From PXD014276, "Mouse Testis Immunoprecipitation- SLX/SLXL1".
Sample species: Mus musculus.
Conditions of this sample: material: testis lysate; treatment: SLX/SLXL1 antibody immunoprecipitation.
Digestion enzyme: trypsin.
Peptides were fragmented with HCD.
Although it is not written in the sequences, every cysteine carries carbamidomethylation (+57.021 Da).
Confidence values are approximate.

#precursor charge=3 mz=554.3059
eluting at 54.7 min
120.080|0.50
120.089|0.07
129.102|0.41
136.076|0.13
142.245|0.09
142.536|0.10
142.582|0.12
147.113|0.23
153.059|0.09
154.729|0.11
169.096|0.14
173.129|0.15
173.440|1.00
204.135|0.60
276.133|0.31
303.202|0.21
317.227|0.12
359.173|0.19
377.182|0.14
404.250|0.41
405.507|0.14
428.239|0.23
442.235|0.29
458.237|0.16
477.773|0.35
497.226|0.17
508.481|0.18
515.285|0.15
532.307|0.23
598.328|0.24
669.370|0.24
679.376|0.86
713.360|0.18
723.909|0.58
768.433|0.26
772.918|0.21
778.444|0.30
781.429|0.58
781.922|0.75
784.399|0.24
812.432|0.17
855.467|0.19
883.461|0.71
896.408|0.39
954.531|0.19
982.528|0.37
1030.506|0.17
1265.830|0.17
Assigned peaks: Imm-F = 120.080, y1-H2O = 129.102, y1 = 147.113, y2 = 204.135, int. FQ = 276.133, y3 = 303.202, int. FQT-H2O = 359.173, int. FQT = 377.182, y4 = 404.250, b8++ = 442.235, y5-NH3 = 515.285, y5 = 532.307, y6 = 679.376, y13++ = 723.909, y7 = 778.444, b7 = 812.432, a8 = 855.467, b8 = 883.461, a9 = 954.531, b9 = 982.528
Matches:
- VDKRPSEAVFQTVGK (confidence 0.99)
Error: +0.9 ppm
Explained intensity: 51%
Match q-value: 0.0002
From protein: Tudor domain-containing protein 6 (Tdrd6, P61407)
Protein positions: 2082-2096